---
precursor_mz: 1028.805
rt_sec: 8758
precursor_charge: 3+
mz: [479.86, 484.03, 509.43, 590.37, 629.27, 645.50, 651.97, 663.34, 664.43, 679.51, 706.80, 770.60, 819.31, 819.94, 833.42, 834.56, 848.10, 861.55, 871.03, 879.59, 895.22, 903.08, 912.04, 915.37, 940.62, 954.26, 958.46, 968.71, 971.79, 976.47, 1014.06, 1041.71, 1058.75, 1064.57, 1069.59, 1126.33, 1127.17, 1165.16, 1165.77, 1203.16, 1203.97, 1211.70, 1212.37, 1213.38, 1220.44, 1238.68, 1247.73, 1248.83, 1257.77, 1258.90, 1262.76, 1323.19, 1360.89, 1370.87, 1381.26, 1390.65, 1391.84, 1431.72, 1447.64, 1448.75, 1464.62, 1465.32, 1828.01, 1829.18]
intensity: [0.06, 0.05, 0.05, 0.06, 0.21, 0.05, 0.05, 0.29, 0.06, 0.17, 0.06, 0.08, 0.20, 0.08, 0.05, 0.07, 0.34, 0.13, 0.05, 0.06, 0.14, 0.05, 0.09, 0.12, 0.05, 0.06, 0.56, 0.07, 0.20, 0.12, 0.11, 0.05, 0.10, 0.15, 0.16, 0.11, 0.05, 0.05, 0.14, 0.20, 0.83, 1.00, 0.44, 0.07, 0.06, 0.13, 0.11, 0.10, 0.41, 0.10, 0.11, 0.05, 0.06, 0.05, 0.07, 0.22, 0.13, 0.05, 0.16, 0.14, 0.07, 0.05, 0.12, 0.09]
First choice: unknown

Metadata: Sample conditions: organism: Homo sapiens; material: decellularized breast tissue extracellular matrix; method: nanoLC-MS/MS, LTQ-Orbitrap Elite. Digestion: trypsin. Precursor fragmentation: CID. Expect fragment mass errors of up to 0.5 m/z.